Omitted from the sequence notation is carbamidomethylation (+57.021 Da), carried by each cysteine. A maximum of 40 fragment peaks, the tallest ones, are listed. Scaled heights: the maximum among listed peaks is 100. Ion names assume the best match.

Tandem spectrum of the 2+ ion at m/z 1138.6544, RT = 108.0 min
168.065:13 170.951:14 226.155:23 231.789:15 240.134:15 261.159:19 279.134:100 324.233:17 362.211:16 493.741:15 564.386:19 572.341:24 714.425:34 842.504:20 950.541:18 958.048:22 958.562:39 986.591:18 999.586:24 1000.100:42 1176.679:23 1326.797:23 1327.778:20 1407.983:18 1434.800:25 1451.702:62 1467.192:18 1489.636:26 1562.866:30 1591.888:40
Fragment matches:
mz,ion
279.134,y2 +PY
714.425,y6
842.504,y7 +K
1591.888,y13
958.048,y16 2+ +PLL
261.159,b2 +IF
362.211,b3 +T
572.341,b5 +PL
950.541,b8 +LHQ
1434.800,b12
1562.866,b13 +K
999.586,b17 2+
226.155,int KP
Proposed sequence: IFTPLLHQIELEKPKPIPY
How sure: highly likely, 90%
Formula: C111H174N24O27
Calculated monoisotopic mass: 2275.2980 Da
Precursor error: -1.7 ppm
Explained intensity: 50%
Protein: Glucose-6-phosphate 1-dehydrogenase (G6PD, P11413)
Protein positions: 464-482
Observed mass: 2275.294 Da

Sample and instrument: The sample under study is from Homo sapiens. Sample details: material: retinal pigment epithelium, organelle-enriched fraction; clinical group: early AMD (Minnesota Grading System stage 2). The enzyme used for digestion was trypsin. The mass spectrometer was Orbitrap Fusion Lumos.